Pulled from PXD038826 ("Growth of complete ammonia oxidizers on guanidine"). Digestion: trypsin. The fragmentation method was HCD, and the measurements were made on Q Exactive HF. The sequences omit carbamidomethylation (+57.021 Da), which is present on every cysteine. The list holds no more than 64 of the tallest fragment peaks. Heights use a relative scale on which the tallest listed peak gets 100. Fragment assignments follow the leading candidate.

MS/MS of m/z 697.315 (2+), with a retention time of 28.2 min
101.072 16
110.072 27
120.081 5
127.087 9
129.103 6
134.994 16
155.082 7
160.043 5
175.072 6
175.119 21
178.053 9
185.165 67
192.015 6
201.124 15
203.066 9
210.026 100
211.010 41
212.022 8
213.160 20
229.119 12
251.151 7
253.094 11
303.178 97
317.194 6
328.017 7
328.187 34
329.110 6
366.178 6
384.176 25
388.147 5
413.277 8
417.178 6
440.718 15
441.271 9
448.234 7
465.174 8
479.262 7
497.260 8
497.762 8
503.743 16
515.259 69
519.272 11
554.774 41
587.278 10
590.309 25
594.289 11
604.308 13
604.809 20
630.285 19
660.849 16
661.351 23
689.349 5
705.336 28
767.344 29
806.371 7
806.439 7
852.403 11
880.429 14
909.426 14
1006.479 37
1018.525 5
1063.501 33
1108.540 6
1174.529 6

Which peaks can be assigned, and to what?
1006.479: y10
1063.501: y11
705.336: y7
590.309: y6
175.119: y1
101.072: imm Q
503.743: y10++
909.426: y9
519.272: y5
852.403: y8
587.278: y12-H2O++
203.066: b2
448.234: y4
175.072: a2
317.194: y3
417.178: internal PGFD
1174.529: y12-NH3
120.081: imm F
388.147: b4

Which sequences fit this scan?
SDQGPGFDAAMAAR (very high)

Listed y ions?
y1, y3, y4, y5, y6, y7, y8, y9, y10 and y11.

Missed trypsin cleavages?
No site was missed.

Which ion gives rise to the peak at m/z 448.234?
What appears at m/z 448.234 is y4, namely the last 4 residues (MAAR), charge 1+.